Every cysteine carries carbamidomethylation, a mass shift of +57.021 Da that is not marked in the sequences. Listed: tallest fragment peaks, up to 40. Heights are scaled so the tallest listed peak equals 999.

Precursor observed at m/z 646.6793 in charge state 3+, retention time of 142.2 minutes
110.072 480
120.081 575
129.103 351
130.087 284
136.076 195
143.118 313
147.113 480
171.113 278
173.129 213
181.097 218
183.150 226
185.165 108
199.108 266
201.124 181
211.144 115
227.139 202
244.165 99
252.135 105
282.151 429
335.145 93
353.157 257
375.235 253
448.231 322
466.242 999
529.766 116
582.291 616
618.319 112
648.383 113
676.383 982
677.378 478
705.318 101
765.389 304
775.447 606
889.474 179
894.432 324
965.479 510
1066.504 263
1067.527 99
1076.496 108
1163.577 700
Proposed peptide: HGGTIPIVPTAEFQDRIS
Reliability: very high, 99%
Mods: none; Elemental formula: C86H136N24O27; Mass error: +7.9 ppm; Bonds covered: 10 of 17; Species: Homo sapiens; Measured neutral mass: 1937.016 Da
Marked peaks:
immonium H 110.072
immonium F 120.081
internal PT-CO 171.113
internal PT-H2O 181.097
internal IP-CO 183.150
internal PT 199.108
y2-H2O 201.124
internal IP 211.144
b6++ 282.151
b4-H2O 335.145
b4 353.157
y3 375.235
b5-H2O 448.231
b5 466.242
y10++ 582.291
y5 618.319
a7 648.383
b7 676.383
y6 765.389
b8 775.447
y7 894.432
y8 965.479
y10 1163.577

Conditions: Sample species: Homo sapiens. Conditions of this sample: method: Q Exactive, LC-MS/MS. Peptide fragmentation: HCD.